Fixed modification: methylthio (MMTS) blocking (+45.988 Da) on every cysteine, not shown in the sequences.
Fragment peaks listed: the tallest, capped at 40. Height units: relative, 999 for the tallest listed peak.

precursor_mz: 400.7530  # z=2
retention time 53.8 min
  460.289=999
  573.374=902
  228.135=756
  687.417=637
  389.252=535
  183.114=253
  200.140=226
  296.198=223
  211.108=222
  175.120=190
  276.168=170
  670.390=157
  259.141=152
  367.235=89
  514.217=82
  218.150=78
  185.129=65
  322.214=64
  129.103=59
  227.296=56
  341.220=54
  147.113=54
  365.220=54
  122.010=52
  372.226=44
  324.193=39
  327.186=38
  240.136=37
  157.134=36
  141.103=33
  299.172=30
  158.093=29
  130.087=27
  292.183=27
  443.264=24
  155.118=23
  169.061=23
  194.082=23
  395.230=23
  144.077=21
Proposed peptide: LNIAITR (0.99)
Modified residues: none; Elemental formula: C35H65N11O10; Explained intensity: 80%; Organism: Arabidopsis thaliana
Matched peaks:
  460.289=999 (y4)
  573.374=902 (y5)
  228.135=756 (b2)
  687.417=637 (y6)
  389.252=535 (y3)
  183.114=253 (unassigned)
  200.140=226 (a2)
  296.198=223 (unassigned)
  211.108=222 (b2-NH3)
  175.120=190 (y1)
  276.168=170 (y2)
  670.390=157 (y6-NH3)
  259.141=152 (y2-NH3)
  367.235=89 (unassigned)
  514.217=82 (unassigned)
  218.150=78 (unassigned)
  185.129=65 (int(IA))
  322.214=64 (unassigned)
  129.103=59 (unassigned)
  227.296=56 (unassigned)
  341.220=54 (b3)
  147.113=54 (unassigned)
  365.220=54 (unassigned)
  122.010=52 (unassigned)
  372.226=44 (y3-NH3)
  324.193=39 (b3-NH3)
  327.186=38 (unassigned)
  240.136=37 (unassigned)
  157.134=36 (int(IA-CO))
  141.103=33 (unassigned)
  299.172=30 (int(NIA))
  158.093=29 (y1-NH3)
  130.087=27 (unassigned)
  292.183=27 (unassigned)
  443.264=24 (y4-NH3)
  155.118=23 (unassigned)
  169.061=23 (unassigned)
  194.082=23 (unassigned)
  395.230=23 (b4-NH3)
  144.077=21 (unassigned)

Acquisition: organism=Arabidopsis thaliana. The sample: strain: Col-0; material: seedlings, 7-day-old; extract: streptavidin pull-down of biotinylated proteins, on-bead trypsin digest. Protease used: trypsin. Mass spectrometer: Orbitrap Exploris 480. Fragmentation method: HCD.